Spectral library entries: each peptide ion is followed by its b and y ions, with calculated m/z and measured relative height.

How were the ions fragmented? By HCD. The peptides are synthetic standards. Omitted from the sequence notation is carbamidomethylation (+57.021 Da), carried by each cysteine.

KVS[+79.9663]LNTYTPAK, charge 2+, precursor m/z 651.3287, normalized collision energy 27
147.113[28] y1+,
218.150[7] y2+,
228.171[25] b2+,
315.203[100] y3+,
395.169[4] b3+,
416.250[17] y4+,
494.231[4] b8++,
579.314[5] y5+,
680.361[9] y6+,
723.344[8] b6+,
794.404[18] y7+,
886.407[5] b7+,
907.488[24] y8+,
987.455[18] b8+,
1074.487[21] y9+,
1155.545[13] b10+,
1173.555[5] y10+

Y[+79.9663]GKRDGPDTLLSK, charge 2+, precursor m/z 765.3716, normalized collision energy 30
147.113[19] y1+,
234.145[100] y2+,
347.229[38] y3+,
460.313[13] y4+,
535.719[14] b9++,
561.361[39] y5+,
592.261[73] b10++,
648.803[51] b11++,
692.319[39] b12++,
700.281[53] b5+,
830.462[18] y8+,
969.383[56] b8+,
1183.514[15] b10+,
1296.598[62] b11+

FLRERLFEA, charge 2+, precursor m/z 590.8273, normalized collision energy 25
219.098[6] y2+,
261.160[9] b2+,
351.706[8] b5++,
408.248[4] b6++,
417.261[6] b3+,
460.751[6] y7++,
481.782[8] b7++,
517.293[9] y8++,
546.303[100] b4+,
635.351[17] y5+,
764.394[11] y6+

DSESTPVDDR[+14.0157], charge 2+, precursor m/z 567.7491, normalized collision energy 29
189.135[12] y1+,
203.066[11] b2+,
304.162[15] y2+,
308.158[16] y5++,
332.109[9] b3+,
358.682[4] y6++,
419.141[3] b4+,
419.188[4] y3+,
518.257[3] y4+,
520.189[1] b5+,
615.310[100] y5+,
716.357[21] y6+,
803.389[37] y7+,
932.432[8] y8+

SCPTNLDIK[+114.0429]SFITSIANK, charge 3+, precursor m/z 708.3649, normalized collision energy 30
131.081[7] y2++,
147.113[6] y1+,
248.070[49] b2+,
261.156[14] y2+,
332.193[15] y3+,
445.277[4] y4+,
532.309[13] y5+,
611.843[8] y10++,
633.357[26] y6+,
668.385[4] y11++,
725.899[4] y12++,
746.441[19] y7+,
782.441[4] y13++,
839.462[8] y14++,
889.986[4] y15++,
893.509[12] y8+,
938.512[100] y16++,
980.541[26] y9+,
1222.679[10] y10+,
1335.763[5] y11+,
1450.790[7] y12+

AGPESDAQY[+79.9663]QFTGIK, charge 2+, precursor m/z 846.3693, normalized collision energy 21
147.113[9] y1+,
260.197[4] y2+,
317.218[10] y3+,
355.161[14] b4+,
418.266[11] y4+,
442.193[9] b5+,
557.220[23] b6+,
565.334[5] y5+,
628.257[12] b7+,
693.393[4] y6+,
756.316[10] b8+,
782.340[100] y13++,
810.851[12] y14++,
936.423[22] y7+,
999.346[4] b9+,
1064.481[17] y8+,
1135.518[30] y9+,
1250.545[14] y10+,
1337.577[25] y11+,
1375.520[3] b12+,
1545.626[6] b14+

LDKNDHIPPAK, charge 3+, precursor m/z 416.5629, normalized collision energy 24
147.113[12] y1+,
206.631[12] y4++,
218.150[3] y2+,
229.118[8] b2+,
263.173[2] y5++,
315.203[16] y3+,
331.703[4] y6++,
362.175[38] b6++,
389.216[2] y7++,
412.255[100] y4+,
418.717[19] b7++,
446.238[2] y8++,
467.243[5] b8++,
510.285[19] y9++,
525.340[8] y5+,
551.288[5] b10++,
567.799[43] y10++,
586.283[2] b5+,
723.342[43] b6+,
836.426[12] b7+,
891.468[2] y8+

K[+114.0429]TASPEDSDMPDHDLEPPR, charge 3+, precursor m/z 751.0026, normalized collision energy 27
175.119[3] y1+,
344.193[12] b2+,
369.224[39] y3+,
415.230[14] b3+,
432.222[9] y7++,
489.736[2] y8++,
498.267[3] y4+,
502.262[15] b4+,
538.262[27] y9++,
603.782[29] y10++,
611.351[10] y5+,
704.812[17] y12++,
726.378[12] y6+,
762.325[11] y13++,
820.828[5] b14++,
826.846[4] y14++,
843.384[6] b7+,
863.437[10] y7+,
875.373[100] y15++,
877.370[3] b15++,
918.889[58] y16++,
941.892[11] b16++,
954.407[70] y17++,
978.464[5] y8+,
1004.931[28] y18++,
1045.443[10] b9+,
1075.517[35] y9+,
1176.484[7] b10+,
1206.557[6] y10+

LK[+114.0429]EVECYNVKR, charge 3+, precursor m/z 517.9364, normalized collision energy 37
175.119[68] y1+,
201.645[2] y3++,
258.666[4] y4++,
303.214[44] y2+,
340.198[8] y5++,
356.229[11] b2+,
402.282[48] y3+,
420.213[29] y6++,
484.735[20] y7++,
485.272[19] b3+,
516.325[100] y4+,
534.269[17] y8++,
584.340[15] b4+,
598.790[19] y9++,
679.389[76] y5+,
713.383[15] b5+,
719.859[8] y10++,
839.419[64] y6+,
873.413[6] b6+,
968.462[64] y7+,
1036.477[1] b7+,
1067.530[28] y8+,
1196.573[13] y9+

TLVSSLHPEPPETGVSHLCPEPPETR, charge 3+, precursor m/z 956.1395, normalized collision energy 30
175.119[5] y1+,
215.139[15] b2+,
276.167[20] y2+,
502.262[3] y4+,
599.315[59] y5+,
618.296[12] y10++,
661.812[3] y11++,
738.414[32] b7+,
790.380[4] y14++,
825.410[49] y7+,
884.947[14] b17++,
941.489[17] b18++,
951.954[100] y17++,
964.510[11] b9+,
985.441[46] y8+,
1021.504[12] b19++,
1065.002[45] y19++,
1098.525[22] y9+,
1133.531[6] y20++,
1134.552[12] b21++,
1235.584[4] y10+,
1322.616[5] y11+,
1631.828[4] b16+

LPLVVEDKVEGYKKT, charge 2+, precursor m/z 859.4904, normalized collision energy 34
120.066[2] y1+,
211.144[100] b2+,
248.160[22] y2+,
324.228[39] b3+,
376.255[9] y3+,
423.297[24] b4+,
522.365[6] b5+,
539.319[3] y4+,
596.340[10] y5+,
648.346[3] y11++,
651.408[4] b6+,
697.880[4] y12++,
725.383[6] y6+,
766.435[7] b7+,
802.948[15] y14++,
824.451[8] y7+,
894.529[3] b8+,
952.546[10] y8+,
993.598[4] b9+,
1067.573[11] y9+,
1122.641[3] b10+,
1196.616[17] y10+,
1295.684[32] y11+,
1394.753[14] y12+,
1507.837[11] y13+

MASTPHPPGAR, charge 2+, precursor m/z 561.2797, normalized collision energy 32
175.119[7] y1+,
203.085[15] b2+,
249.145[5] y5++,
290.117[6] b3+,
317.675[11] y6++,
366.201[31] y7++,
391.165[3] b4+,
400.230[9] y4+,
416.725[6] y8++,
460.241[9] y9++,
495.759[12] y10++,
497.283[100] y5+,
625.276[14] b6+,
634.342[13] y6+,
731.395[74] y7+,
832.442[4] y8+,
919.474[15] y9+,
990.512[14] y10+

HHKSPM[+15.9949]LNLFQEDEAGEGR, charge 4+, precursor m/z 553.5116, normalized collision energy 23
175.119[1] y1+,
232.140[14] y2+,
245.124[7] y5++,
275.125[4] b2+,
309.646[2] y6++,
361.183[5] y3+,
367.159[7] y7++,
407.878[10] b10+++,
418.204[89] y4+,
450.564[10] b11+++,
481.237[8] b8++,
489.242[73] y5+,
490.252[13] b4+,
493.578[8] b12+++,
495.710[2] y9++,
531.921[6] b13+++,
537.779[100] b9++,
574.935[3] b14+++,
611.313[98] b10++,
618.284[37] y6+,
675.343[66] b11++,
733.311[31] y7+,
739.864[37] b12++,
797.378[38] b13++,
861.899[26] b14++,
990.412[6] y9+